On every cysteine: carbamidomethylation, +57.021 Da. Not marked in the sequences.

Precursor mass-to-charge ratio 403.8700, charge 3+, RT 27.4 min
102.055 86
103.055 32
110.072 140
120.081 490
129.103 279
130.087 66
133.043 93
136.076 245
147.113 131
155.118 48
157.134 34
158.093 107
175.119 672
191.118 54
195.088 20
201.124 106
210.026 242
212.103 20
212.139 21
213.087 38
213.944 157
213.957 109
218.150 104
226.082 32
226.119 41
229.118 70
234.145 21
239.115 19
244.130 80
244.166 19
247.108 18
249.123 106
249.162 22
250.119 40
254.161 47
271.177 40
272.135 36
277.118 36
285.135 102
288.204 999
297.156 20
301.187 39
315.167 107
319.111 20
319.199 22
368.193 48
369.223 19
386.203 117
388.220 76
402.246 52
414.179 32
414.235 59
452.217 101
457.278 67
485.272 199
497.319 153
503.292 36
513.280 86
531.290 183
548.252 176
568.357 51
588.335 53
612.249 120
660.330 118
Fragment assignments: 129.103 y1-H2O | 130.087 y1-NH3 | 133.043 immonium C(cam) | 147.113 y1 | 201.124 y2-NH3 | 218.150 y2 | 226.119 b2-H2O | 244.130 b2 | 297.156 b3-H2O | 301.187 y3-CH4SO | 315.167 b3 | 388.220 y4-CH4SO | 414.235 b4 | 452.217 y4 | 457.278 a5 | 485.272 b5 | 548.252 y5-CH4SO | 612.249 y5
Top hit: KDAVALCSM[+15.9949]AK (very strong)
Calculated mass: 1208.5893 Da | Mass error: -1.0 ppm | Explained intensity: 27%

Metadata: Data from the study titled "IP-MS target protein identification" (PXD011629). Experimental condition: material: SDS-PAGE gel band of immunoprecipitate; treatment: immunoprecipitation with monoclonal antibody; extract: antibody pull-down, in-gel digest. The enzyme used for digestion was trypsin. Ion dissociation was performed by HCD.